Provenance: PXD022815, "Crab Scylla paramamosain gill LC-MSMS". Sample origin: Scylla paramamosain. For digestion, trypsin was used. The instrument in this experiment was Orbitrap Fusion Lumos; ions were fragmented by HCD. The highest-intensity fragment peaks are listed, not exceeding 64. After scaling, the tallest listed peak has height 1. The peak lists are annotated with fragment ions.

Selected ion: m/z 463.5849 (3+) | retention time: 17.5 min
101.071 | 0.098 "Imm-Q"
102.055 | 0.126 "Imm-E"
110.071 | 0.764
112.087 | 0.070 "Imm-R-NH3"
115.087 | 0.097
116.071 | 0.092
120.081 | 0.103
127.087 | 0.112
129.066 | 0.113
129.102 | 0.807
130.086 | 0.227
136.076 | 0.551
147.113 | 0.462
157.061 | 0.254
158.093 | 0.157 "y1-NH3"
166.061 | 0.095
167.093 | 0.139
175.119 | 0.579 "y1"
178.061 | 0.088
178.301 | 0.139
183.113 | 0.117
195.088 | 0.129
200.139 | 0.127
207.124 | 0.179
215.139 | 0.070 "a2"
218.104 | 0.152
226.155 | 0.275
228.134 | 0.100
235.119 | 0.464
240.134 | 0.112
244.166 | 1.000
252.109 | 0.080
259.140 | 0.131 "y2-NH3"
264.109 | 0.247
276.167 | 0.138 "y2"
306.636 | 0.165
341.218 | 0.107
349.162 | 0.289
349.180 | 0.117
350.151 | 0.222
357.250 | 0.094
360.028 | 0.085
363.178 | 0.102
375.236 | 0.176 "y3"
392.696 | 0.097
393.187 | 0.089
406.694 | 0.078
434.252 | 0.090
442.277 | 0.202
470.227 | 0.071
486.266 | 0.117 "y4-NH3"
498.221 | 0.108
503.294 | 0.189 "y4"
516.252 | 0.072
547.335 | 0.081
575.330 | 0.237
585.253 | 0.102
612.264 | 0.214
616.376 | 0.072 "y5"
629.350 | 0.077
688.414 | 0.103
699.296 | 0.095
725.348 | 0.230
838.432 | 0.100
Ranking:
- IEKTDGELQVTR, 90%
Residues whose order the peaks leave open: I1-E7